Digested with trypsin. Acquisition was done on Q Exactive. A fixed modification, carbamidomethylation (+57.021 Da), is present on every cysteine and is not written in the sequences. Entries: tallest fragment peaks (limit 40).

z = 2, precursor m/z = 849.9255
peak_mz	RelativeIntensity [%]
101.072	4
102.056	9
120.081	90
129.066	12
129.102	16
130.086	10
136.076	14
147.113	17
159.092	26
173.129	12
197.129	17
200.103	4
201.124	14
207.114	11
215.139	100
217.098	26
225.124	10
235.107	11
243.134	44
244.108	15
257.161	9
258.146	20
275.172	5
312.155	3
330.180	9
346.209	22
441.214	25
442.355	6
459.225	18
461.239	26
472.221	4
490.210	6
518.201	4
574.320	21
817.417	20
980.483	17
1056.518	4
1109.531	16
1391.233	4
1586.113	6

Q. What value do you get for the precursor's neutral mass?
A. The expression (m/z − 1.00728) × 2 evaluates to 1697.836 Da.

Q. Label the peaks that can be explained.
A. 147.113 is y1 +K; 275.172 is y2 +Q; 346.209 is y3 +A; 461.239 is y4 +D; 574.320 is y5 +L; 817.417 is y7 +GW; 980.483 is y8 +Y; 1109.531 is y9 +E; 243.134 is b2 +EI; 129.102 is y1-H2O; 130.086 is y1-NH3; 257.161 is y2-H2O; 258.146 is y2-NH3; 225.124 is b2-H2O; 459.225 is b4-H2O; 102.056 is a1; 215.139 is a2; 173.129 is internal SI-CO; 200.103 is internal AQ; 201.124 is internal SI; 207.114 is internal FS-CO; 217.098 is internal FS-H2O; 235.107 is internal FS; 244.108 is internal GW; 472.221 is internal GWLD; 101.072 is imm Q; 120.081 is imm F; 136.076 is imm Y; 159.092 is imm W

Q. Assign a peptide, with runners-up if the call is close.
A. EIFSIEYGWLDAQK
Chance of being right: 0.99
Competing matches: none close

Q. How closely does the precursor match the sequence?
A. The calculated value is m/z 849.9223, and the resulting error is +3.7 ppm.

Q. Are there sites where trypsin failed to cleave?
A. No, none.